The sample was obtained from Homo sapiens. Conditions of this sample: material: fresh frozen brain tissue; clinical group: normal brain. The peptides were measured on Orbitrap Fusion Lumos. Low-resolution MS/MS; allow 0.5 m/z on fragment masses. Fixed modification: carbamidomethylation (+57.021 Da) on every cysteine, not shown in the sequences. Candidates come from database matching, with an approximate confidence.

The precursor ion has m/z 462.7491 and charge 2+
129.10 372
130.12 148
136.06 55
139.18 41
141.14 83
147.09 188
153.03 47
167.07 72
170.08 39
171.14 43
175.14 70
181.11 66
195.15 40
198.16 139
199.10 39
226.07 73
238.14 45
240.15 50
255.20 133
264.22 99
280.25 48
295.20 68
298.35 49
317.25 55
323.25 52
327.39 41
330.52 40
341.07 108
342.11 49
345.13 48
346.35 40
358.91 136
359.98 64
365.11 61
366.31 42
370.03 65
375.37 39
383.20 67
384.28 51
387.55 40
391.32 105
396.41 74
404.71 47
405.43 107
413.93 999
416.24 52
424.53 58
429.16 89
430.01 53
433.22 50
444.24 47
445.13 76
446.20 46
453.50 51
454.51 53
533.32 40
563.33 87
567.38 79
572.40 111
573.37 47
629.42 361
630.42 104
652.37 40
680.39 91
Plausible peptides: {"S[Phospho]KGGVVGIK": 0.99}
PTMs: phosphorylation on S1; Intensity explained: 48%; Residues the ladder does not order: S1-K2, G4-V5, G7-I8
Explained peaks: precursor-98^2+ = 413.93, y1-18 = 129.10, y7 = 629.42, y1 = 147.09, b2-98 = 198.16, b3-98 = 255.20, y6 = 572.40, b8-98^2+ = 341.07, y7 isotope = 630.42, b8-98 = 680.39, b7-98 = 567.38, y3 = 317.25, y4 = 416.24, y6 isotope = 573.37